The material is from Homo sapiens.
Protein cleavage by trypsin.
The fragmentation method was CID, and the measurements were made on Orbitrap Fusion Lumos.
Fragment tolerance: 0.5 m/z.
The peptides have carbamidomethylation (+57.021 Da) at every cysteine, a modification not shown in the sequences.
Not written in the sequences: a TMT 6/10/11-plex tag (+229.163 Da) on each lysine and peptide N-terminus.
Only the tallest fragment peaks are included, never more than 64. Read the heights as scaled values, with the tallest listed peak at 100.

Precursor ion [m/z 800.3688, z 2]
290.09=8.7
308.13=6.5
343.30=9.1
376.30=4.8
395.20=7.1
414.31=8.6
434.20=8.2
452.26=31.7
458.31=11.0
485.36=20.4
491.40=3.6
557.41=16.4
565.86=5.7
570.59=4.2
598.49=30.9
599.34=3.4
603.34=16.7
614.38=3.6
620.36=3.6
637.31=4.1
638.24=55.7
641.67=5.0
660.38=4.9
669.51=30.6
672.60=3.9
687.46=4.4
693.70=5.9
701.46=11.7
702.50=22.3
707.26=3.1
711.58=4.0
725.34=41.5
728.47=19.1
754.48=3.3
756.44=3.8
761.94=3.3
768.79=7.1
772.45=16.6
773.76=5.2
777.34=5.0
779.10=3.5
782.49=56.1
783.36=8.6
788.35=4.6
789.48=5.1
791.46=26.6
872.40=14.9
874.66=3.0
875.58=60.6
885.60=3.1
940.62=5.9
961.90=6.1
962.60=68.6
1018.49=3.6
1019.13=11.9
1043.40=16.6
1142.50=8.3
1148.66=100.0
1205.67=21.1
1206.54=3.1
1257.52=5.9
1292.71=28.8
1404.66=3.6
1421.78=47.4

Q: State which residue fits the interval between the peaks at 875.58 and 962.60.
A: The residue mass of serine (S) is 87.03, which matches the gap of 87.02.

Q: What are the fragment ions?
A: [(308.13, "y2"), (395.20, "y3"), (452.26, "y4"), (638.24, "y5"), (725.34, "y6"), (872.40, "y7"), (1043.40, "y9"), (1142.50, "y10"), (1257.52, "y11"), (343.30, "b1"), (458.31, "b2"), (557.41, "b3"), (614.38, "b4"), (728.47, "b5"), (875.58, "b6"), (962.60, "b7"), (1148.66, "b8"), (1205.67, "b9"), (1292.71, "b10"), (1421.78, "b11"), (290.09, "y2-18"), (434.20, "y4-18"), (620.36, "y5-18"), (707.26, "y6-18"), (711.58, "b5-17"), (1404.66, "b11-17"), (791.46, "precursor-18^2+"), (1206.54, "b9 13C")]

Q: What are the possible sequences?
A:
1. LDVGNFSWGSEC - high

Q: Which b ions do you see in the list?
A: b1, b2, b3, b4, b5, b6, b7, b8, b9, b10 and b11.